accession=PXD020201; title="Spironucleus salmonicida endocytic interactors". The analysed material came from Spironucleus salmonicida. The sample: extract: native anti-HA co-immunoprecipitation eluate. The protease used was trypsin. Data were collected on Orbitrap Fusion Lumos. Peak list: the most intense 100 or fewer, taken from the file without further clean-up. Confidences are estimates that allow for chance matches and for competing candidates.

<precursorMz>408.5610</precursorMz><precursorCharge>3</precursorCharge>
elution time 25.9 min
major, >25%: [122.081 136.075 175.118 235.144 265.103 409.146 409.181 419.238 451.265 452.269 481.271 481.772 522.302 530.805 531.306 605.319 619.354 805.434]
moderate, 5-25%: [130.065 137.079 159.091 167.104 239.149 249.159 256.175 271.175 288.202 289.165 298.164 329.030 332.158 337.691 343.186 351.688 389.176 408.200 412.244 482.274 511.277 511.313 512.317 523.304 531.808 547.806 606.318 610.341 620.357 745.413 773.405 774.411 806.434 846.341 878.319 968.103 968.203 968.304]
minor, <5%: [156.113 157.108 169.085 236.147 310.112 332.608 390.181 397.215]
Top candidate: YVRWPAYIR
Probability: 0.99
PTMs: none
Calculated mass: 1222.6611 Da
Precursor mass error: +0.0 ppm
Bond coverage: 8 of 8
Protein match: 60S ribosomal protein L7a (SS50377_15689, V6LKX0)
Taxon: Spironucleus salmonicida
Residues the ladder does not order: none
Marked peaks:
175.118  y1 +R
288.202  y2 +I
451.265  y3 +Y
522.302  y4 +A
619.354  y5 +P
805.434  y6 +W
481.271  y7^2 +R
530.805  y8^2 +V
419.238  b3 +YVR
605.319  b4 +W
351.688  b5^2 +P
773.405  b6 +A
157.108  y1-H2O
271.175  y2-NH3
235.144  a2
745.413  a6
256.175  internal-VR
332.158  internal-PAY
343.186  internal-RW
511.277  internal-RWPA
136.075  imm(Y)
159.091  imm(W)
137.079  imm(Y) isotope
236.147  a2 isotope
452.269  y3 isotope
481.772  y7^2 isotope
482.274  y7^2 2nd isotope
523.304  y4 isotope
531.306  y8^2 isotope
531.808  y8^2 2nd isotope
606.318  b4 isotope
620.357  y5 isotope
774.411  b6 isotope
806.434  y6 isotope